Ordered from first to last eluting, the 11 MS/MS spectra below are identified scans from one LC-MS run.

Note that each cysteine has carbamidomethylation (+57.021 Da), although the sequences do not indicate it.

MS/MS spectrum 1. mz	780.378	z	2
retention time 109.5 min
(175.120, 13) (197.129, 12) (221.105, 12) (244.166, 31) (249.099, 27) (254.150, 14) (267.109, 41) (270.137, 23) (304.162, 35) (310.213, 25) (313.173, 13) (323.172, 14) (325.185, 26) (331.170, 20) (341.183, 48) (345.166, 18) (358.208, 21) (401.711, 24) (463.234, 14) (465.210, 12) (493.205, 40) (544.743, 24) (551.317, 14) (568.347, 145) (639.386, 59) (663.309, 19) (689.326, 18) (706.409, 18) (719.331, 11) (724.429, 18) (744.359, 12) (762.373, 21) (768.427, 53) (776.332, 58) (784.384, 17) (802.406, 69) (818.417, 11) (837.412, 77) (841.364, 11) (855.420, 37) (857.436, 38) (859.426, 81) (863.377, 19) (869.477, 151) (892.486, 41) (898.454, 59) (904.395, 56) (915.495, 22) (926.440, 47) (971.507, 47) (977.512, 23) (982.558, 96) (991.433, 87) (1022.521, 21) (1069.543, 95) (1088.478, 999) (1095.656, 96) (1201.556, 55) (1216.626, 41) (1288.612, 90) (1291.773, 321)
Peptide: ASLSLPSGAGGWGDER (confidence 0.99)
Protein's organism: Toxoplasma gondii
Ion assignments: 175.120 = y1, 304.162 = y2, 776.332 = y7, 904.395 = y9, 991.433 = y10, 1088.478 = y11, 544.743 = y11^2, 1201.556 = y12, 1288.612 = y13, 898.454 = b11, 254.150 = b3-18, 341.183 = b4-18, 551.317 = b6-18, 244.166 = a3

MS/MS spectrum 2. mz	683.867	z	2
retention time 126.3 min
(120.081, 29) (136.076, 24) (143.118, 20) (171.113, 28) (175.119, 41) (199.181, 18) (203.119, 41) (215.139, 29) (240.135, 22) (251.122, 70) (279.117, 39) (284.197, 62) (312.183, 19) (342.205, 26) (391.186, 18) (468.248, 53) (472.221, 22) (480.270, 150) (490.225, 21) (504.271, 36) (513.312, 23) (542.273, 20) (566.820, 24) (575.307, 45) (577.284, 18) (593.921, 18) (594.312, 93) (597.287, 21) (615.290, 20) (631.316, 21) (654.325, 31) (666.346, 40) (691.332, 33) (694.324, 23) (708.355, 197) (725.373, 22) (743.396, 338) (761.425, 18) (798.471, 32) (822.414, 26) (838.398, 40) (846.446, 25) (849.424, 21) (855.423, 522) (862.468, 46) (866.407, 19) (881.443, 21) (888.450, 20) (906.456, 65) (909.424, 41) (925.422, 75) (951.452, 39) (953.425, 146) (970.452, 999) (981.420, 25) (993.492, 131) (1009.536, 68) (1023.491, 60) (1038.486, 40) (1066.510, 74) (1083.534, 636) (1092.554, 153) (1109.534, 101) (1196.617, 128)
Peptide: GLLLDFNNPAHR (confidence 0.99)
Ion assignments: 175.119 = y1, 480.270 = y4, 594.312 = y5, 708.355 = y6, 855.423 = y7, 970.452 = y8, 1083.534 = y9, 542.273 = y9^2, 1196.617 = y10, 171.113 = b2, 284.197 = b3, 577.284 = y5-17, 691.332 = y6-17, 838.398 = y7-17, 953.425 = y8-17, 1066.510 = y9-17, 143.118 = a2, 342.205 = internal LLD, 120.081 = imm(F)

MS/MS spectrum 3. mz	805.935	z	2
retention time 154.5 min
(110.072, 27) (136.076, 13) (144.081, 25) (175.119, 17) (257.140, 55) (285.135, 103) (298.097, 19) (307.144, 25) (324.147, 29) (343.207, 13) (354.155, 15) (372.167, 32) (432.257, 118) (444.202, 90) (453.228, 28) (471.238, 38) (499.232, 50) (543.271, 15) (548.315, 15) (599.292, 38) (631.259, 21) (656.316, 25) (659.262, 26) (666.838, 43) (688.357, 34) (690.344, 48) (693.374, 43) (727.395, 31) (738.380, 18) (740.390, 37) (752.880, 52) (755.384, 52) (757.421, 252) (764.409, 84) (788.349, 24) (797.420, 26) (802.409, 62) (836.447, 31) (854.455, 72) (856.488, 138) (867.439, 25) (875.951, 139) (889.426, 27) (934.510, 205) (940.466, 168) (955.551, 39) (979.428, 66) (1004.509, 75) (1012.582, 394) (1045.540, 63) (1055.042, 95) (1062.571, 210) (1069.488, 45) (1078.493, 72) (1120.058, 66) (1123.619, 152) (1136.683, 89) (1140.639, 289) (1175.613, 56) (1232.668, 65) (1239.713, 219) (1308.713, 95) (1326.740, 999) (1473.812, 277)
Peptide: HFSVQGVVPLDSLGR (confidence 0.99)
Ion assignments: 175.119 = y1, 432.257 = y4, 757.421 = y7, 856.488 = y8, 955.551 = y9, 1012.582 = y10, 1140.639 = y11, 1239.713 = y12, 1326.740 = y13, 1473.812 = y14, 285.135 = b2, 372.167 = b3, 471.238 = b4, 599.292 = b5, 656.316 = b6, 755.384 = b7, 854.455 = b8, 740.390 = y7-17, 1123.619 = y11-17, 354.155 = b3-18, 453.228 = b4-18, 836.447 = b8-18, 257.140 = a2, 797.420 = precursor-17^2, 110.072 = imm(H)

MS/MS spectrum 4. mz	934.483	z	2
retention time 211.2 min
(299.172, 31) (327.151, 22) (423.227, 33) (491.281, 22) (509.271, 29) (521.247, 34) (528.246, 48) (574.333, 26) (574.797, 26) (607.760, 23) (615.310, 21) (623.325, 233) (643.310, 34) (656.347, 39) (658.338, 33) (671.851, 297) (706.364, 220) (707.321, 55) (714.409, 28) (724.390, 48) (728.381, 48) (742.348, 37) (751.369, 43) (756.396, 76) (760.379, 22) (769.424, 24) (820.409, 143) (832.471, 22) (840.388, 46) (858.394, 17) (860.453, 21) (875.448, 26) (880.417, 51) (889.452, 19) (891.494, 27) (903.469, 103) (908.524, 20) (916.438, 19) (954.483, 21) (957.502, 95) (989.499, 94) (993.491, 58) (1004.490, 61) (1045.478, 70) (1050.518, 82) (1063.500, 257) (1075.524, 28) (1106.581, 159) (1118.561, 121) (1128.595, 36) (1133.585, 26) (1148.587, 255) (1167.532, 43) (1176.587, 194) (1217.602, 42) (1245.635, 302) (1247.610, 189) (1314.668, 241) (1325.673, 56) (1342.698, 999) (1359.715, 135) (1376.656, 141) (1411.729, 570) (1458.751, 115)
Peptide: AINASPPVEGYLFFTNK (confidence 0.99)
Protein's organism: Toxoplasma gondii
Ion assignments: 509.271 = y4, 656.347 = y5, 769.424 = y6, 989.499 = y8, 1118.561 = y9, 1217.602 = y10, 1314.668 = y11, 1411.729 = y12, 706.364 = y12^2, 299.172 = b3, 1359.715 = b13, 423.227 = internal PPVE, 643.310 = internal PPVEGY

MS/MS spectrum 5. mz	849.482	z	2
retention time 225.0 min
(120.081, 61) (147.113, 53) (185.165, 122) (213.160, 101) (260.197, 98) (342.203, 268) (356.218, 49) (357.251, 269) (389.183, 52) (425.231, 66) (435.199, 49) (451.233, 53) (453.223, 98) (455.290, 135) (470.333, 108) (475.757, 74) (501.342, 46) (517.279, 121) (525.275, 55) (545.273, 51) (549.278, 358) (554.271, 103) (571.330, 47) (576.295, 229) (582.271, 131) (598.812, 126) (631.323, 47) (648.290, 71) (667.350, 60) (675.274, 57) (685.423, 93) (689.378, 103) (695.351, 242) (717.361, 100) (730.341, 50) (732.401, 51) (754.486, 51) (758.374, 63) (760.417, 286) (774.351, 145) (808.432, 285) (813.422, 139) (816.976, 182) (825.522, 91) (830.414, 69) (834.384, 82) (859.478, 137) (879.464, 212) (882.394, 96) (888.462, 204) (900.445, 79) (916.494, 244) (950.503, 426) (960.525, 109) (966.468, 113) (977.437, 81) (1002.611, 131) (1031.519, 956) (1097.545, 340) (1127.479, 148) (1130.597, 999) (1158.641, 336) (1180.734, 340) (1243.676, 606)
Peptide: LVELLVDCASQLPLK (confidence 0.99)
Protein's organism: Toxoplasma gondii
Ion assignments: 147.113 = y1, 260.197 = y2, 357.251 = y3, 470.333 = y4, 685.423 = y6, 916.494 = y8, 1031.519 = y9, 1130.597 = y10, 1243.676 = y11, 213.160 = b2, 342.203 = b3, 455.290 = b4, 185.165 = a2, 356.218 = internal ELL
Likely also present: FPAHELIAAM[Oxidation]VAAVLK, charge 2, m/z 848.98; its peaks: 453.223 = b4, 501.342 = y5, 582.271 = b5, 695.351 = b6, 808.432 = b7, 1097.545 = b10

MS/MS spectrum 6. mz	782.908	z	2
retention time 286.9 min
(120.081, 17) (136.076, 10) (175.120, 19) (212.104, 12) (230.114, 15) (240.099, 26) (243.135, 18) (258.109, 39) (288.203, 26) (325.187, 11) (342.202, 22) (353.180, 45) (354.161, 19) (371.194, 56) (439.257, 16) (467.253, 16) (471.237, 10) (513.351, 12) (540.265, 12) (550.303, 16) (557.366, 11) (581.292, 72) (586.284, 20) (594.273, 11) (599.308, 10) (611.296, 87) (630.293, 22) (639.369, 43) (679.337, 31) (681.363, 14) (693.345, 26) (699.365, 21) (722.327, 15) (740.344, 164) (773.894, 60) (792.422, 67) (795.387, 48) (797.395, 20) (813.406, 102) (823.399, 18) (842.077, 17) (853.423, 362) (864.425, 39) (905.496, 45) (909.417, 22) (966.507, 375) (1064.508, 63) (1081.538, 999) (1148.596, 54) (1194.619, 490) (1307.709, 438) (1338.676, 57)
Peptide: QELIDIIECIYR (confidence 0.99)
Protein's organism: Toxoplasma gondii
Ion assignments: 175.120 = y1, 611.296 = y4, 740.344 = y5, 853.423 = y6, 966.507 = y7, 1081.538 = y8, 1194.619 = y9, 1307.709 = y10, 258.109 = b2, 371.194 = b3, 599.308 = b5, 594.273 = y4-17, 722.327 = y5-18, 1064.508 = y8-17, 240.099 = b2-18, 353.180 = b3-18, 354.161 = b3-17, 467.253 = b4-17, 581.292 = b5-18, 230.114 = a2, 773.894 = precursor-18^2, 243.135 = internal EL, 342.202 = internal LID, 136.076 = imm(Y)

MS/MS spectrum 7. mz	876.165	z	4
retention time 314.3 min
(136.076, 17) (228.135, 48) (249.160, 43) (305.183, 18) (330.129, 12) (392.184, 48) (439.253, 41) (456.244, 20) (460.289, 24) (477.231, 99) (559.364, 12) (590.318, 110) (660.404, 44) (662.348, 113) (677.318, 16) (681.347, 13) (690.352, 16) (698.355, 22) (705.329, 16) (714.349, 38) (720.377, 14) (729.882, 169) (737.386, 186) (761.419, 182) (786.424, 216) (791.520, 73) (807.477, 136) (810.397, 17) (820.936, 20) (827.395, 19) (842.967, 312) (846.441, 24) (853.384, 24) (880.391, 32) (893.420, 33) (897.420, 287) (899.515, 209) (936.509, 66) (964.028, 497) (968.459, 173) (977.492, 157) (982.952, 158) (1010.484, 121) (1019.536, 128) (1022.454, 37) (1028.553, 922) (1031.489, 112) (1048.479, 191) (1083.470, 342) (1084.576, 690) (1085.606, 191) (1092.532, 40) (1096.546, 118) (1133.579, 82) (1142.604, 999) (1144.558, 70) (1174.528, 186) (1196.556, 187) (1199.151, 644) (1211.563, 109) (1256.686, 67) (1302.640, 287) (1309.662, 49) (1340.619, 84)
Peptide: IYDVDANEQLHKFEFDMPLLDACFLGDSAK (confidence 0.90)
Protein's organism: Toxoplasma gondii
Ion assignments: 305.183 = y3, 477.231 = y5, 590.318 = y6, 737.386 = y7, 897.420 = y8, 968.459 = y9, 1083.470 = y10, 1196.556 = y11, 1309.662 = y12, 392.184 = b3, 677.318 = b6, 1048.479 = b9, 982.952 = b16^2, 880.391 = y8-17, 705.329 = b12-17^2, 1144.558 = b19-18^2, 249.160 = a2, 330.129 = internal DVD, 136.076 = imm(Y)
Likely also present: ETGLSHLCEFIEDCEFTVLATR, charge 3, m/z 876.41; its peaks: 460.289 = y4, 660.404 = y6, 807.477 = y7, 1096.546 = y9, 1174.528 = b10, 1340.619 = y11

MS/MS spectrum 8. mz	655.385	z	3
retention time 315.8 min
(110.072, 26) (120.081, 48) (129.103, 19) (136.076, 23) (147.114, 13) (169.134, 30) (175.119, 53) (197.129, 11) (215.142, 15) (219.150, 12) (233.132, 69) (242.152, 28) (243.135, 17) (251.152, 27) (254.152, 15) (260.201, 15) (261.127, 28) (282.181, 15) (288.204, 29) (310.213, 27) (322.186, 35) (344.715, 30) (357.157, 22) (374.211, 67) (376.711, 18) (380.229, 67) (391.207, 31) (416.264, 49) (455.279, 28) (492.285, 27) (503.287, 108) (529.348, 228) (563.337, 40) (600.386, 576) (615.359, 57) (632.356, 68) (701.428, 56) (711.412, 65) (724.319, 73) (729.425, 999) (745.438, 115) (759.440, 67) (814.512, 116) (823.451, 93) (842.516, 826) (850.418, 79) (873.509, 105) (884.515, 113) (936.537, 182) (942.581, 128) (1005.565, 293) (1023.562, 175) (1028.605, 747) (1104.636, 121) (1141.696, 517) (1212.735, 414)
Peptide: M[Oxidation]LIQLHALSVLEALQLR (confidence 0.99)
Protein's organism: Toxoplasma gondii
Ion assignments: 175.119 = y1, 288.204 = y2, 416.264 = y3, 529.348 = y4, 600.386 = y5, 729.425 = y6, 842.516 = y7, 1028.605 = y9, 1141.696 = y10, 1212.735 = y11, 261.127 = b2, 374.211 = b3, 615.359 = b5, 376.711 = b6^2, 823.451 = b7, 936.537 = b8, 1023.562 = b9, 711.412 = y6-18, 197.129 = b2-64, 310.213 = b3-64, 1005.565 = b9-18, 503.287 = b9-18^2, 1104.636 = b10-18, 233.132 = a2, 215.142 = internal LE-28, 242.152 = internal IQ, 243.135 = internal LE, 251.152 = internal LH, 322.186 = internal LHA, 110.072 = imm(H)

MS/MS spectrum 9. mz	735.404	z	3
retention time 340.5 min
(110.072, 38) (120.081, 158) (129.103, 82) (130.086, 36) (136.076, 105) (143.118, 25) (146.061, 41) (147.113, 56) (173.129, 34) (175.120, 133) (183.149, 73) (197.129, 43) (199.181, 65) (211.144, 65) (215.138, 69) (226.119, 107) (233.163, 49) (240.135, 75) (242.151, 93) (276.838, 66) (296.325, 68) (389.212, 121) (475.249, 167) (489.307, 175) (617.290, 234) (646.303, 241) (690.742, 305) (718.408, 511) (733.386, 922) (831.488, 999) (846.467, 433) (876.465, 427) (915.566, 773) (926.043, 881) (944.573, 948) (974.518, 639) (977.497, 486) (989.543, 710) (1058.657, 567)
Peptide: EKHPEALALLQQIEDALASK (confidence 0.90)
Protein's organism: Toxoplasma gondii
Ion assignments: 147.113 = y1, 489.307 = y5, 733.386 = y7, 846.467 = y8, 974.518 = y9, 876.465 = b8, 989.543 = b9, 129.103 = y1-18, 130.086 = y1-17, 240.135 = b2-18, 110.072 = imm(H)

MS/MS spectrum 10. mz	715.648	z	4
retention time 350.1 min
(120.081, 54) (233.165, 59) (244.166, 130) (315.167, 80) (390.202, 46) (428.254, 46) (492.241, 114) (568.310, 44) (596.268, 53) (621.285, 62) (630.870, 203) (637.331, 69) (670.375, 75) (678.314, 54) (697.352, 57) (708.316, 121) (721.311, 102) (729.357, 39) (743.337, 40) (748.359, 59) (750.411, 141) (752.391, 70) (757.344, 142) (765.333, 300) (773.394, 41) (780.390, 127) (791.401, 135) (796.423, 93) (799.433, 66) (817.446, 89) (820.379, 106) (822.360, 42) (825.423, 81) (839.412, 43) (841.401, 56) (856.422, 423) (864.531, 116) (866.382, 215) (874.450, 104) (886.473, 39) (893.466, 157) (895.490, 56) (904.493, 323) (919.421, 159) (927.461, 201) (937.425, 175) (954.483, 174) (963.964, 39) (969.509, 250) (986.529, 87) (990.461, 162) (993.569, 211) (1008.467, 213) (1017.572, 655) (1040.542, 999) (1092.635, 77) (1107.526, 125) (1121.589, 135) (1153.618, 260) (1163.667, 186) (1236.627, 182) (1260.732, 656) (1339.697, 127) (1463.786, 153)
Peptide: IFETEHVIAILDAFPAVEGHSLLIPK (confidence 0.90)
Protein's organism: Toxoplasma gondii
Ion assignments: 244.166 = y2, 864.531 = y8, 993.569 = y9, 1092.635 = y10, 1163.667 = y11, 1260.732 = y12, 630.870 = y12^2, 390.202 = b3, 757.344 = b6, 856.422 = b7, 969.509 = b8, 1040.542 = b9, 1153.618 = b10, 568.310 = b10-18^2, 233.165 = a2, 729.357 = a6, 120.081 = imm(F)

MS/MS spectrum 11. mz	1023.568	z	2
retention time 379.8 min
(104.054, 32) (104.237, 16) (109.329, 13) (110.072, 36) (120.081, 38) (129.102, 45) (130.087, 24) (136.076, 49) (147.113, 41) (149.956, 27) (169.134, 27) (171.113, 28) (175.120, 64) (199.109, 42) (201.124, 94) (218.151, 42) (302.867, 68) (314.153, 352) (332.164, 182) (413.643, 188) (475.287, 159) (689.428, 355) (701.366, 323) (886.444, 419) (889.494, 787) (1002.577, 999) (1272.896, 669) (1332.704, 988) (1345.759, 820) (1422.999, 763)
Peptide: VTMVAQATELLAETLGTVAK (confidence 0.90)
Protein's organism: Toxoplasma gondii
Ion assignments: 147.113 = y1, 218.151 = y2, 475.287 = y5, 689.428 = y7, 889.494 = y9, 1002.577 = y10, 1345.759 = y13, 201.124 = b2, 332.164 = b3, 701.366 = b7, 129.102 = y1-18, 130.087 = y1-17, 314.153 = b3-18, 171.113 = internal VA, 104.054 = imm(M)

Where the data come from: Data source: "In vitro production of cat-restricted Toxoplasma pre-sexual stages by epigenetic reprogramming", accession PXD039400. The study covers Homo sapiens and Toxoplasma gondii RH. Conditions of this sample: strain: RH AP2XII-1 mAID / AP2XI-2 mAID; material: infected human foreskin fibroblast cells; genotype: AP2XII-1 and AP2XI-2 conditional double knockdown (auxin-inducible degron); treatment: indole-3-acetic acid (AP2 depletion); time: 48 h; medium: DMEM with 10% fetal bovine serum. Enzyme used for proteolysis: trypsin. The spectra were recorded on Q Exactive HF.